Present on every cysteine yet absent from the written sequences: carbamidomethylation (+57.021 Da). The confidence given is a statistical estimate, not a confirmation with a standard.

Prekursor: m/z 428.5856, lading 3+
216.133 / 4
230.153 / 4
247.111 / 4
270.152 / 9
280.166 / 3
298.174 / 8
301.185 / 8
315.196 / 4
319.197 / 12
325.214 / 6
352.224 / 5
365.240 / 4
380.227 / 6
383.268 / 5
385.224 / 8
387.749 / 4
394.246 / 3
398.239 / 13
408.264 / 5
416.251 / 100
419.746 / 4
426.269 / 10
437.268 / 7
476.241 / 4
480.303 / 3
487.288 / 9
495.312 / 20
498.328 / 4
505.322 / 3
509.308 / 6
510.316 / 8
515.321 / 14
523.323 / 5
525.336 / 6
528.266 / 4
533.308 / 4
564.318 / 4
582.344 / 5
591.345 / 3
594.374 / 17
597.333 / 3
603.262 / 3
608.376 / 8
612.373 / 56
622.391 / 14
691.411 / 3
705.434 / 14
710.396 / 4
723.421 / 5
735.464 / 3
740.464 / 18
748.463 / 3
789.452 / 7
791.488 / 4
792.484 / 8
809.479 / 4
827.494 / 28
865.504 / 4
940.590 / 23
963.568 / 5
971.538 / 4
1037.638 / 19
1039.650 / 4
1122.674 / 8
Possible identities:
* VM(ox)PLSKPVPATK (confidence 99%)
Modifications: oxidation on M2 | Elemental formula: C58H102N14O16S | Calculated mass: 1282.7319 Da | Precursor mass error: +2.4 ppm | Backbone bonds with an ion: 8 of 11 | Protein match: Kinesin-like protein KIF1A (Kif1a, P33173) | Location: 1105-1116 | Protein's organism: Mus musculus | Precursor neutral mass: 1282.735 Da
What each peak is:
416.251: y4
612.373: y6
827.494: y8
940.590: y9
1037.638: y10
740.464: y7
515.321: y5
705.434: b7-64
622.391: internal PLSKPV
398.239: y4-18
319.197: y3
426.269: internal PLSK
608.376: b6-64
298.174: y6-17^2
385.224: b7^2
510.316: y10-18^2
301.185: y3-18
523.323: internal PLSKP
216.133: internal SK
809.479: y8-18
230.153: y2-18
247.111: b2
280.166: b3-64

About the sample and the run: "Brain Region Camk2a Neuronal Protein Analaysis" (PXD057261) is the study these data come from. Sample species: Mus musculus. Recorded for this sample: extract: BONCAT-labelled protein enrichment (DBCO beads). Digestion protease: trypsin. Acquisition was done on timsTOF Pro.